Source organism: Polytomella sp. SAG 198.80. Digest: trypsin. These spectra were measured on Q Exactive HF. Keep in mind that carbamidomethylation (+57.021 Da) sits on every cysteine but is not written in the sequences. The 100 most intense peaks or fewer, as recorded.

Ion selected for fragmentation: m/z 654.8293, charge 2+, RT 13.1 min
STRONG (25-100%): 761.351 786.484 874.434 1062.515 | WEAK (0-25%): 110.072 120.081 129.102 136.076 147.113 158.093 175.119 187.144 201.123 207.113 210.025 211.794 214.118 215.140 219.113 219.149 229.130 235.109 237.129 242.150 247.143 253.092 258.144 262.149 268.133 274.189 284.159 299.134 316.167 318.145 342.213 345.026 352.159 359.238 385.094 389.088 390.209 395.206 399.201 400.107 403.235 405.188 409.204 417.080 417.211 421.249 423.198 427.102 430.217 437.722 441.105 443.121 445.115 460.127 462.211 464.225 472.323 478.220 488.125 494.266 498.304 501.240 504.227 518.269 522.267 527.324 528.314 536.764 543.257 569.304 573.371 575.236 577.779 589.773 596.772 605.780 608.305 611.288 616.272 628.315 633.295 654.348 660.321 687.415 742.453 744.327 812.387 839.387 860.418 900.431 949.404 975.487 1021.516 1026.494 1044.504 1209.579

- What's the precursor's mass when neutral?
  M = (m/z − 1.00728) × 2 = 1307.644 Da.

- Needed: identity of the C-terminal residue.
  Arginine, i.e. R.

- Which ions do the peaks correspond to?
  {"120.081": "F immonium", "158.093": "y1-NH3", "175.119": "y1", "187.144": "int TI-CO", "207.113": "int FS-CO", "215.140": "int TI", "219.149": "a2", "229.130": "b2-H2O", "235.109": "int FS", "242.150": "int IQ", "247.143": "b2", "262.149": "y2", "316.167": "b3-H2O", "390.209": "y3", "417.211": "b4-H2O", "437.722": "y7++", "501.240": "y4-NH3", "518.269": "y4", "616.272": "y5-NH3", "633.295": "y5", "744.327": "y6-NH3", "761.351": "y6", "874.434": "y7", "975.487": "y8", "1044.504": "y9-H2O", "1062.515": "y9", "1209.579": "y10"}

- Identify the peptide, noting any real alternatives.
  VFSTIQDQQSR 0.99

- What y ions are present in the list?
  y1, y2, y3, y4, y5, y6, y7, y8, y9 and y10.

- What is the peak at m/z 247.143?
  Peak at m/z 247.143, assigned b2: the first 2 residues (VF), charge 1+.

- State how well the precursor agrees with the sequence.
  The computed m/z is 654.8308; the error is therefore -2.2 ppm.